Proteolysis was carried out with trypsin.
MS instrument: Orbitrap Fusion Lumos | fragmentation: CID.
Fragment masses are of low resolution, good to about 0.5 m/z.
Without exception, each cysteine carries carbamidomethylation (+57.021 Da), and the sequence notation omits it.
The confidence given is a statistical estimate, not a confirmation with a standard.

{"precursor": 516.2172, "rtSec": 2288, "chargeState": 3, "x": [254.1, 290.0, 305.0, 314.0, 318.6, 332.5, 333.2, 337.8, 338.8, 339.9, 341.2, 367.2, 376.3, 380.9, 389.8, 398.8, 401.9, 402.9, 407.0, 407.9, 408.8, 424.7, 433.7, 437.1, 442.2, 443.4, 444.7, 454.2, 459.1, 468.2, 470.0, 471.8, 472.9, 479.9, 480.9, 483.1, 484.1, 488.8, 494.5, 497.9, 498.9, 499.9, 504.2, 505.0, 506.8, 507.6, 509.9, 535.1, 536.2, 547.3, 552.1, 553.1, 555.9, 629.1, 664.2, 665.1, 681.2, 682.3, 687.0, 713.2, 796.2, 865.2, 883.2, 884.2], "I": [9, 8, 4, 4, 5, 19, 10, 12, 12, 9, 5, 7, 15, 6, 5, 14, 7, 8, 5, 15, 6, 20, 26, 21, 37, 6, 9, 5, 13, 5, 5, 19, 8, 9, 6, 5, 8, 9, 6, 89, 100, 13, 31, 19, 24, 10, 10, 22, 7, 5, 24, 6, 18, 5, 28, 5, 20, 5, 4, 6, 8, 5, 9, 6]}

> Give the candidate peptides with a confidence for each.
1. SHGGPVESDEDFDR: firm

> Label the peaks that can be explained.
a3 (254.1), y2 (290.0), b7(2+) (332.5), y5(2+) (341.2), b8(2+) (376.3), b9-H2O(2+) (424.7), y3 (437.1), y7(2+) (442.2), b10(2+) (497.9), y8(2+) (506.8), b6 (535.1), b6 isotope (536.2), y4 (552.1), y4 isotope (553.1), b11(2+) (555.9), b12(2+) (629.1), b7 (664.2), b7 isotope (665.1), y5 (681.2), y5 isotope (682.3), y6 (796.2), y7 (883.2), y7 isotope (884.2)

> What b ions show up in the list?
b6, b7, b8, b10, b11 and b12.

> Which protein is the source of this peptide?
Cytochrome c oxidase subunit 5A, mitochondrial (PIBRA_LOCUS1527, A0A9P0T280, Pieris brassicae), residues 32 to 45.

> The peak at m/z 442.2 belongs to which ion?
mz=442.2; ion=y7(2+); description=the last 7 residues (SDEDFDR), charge 2+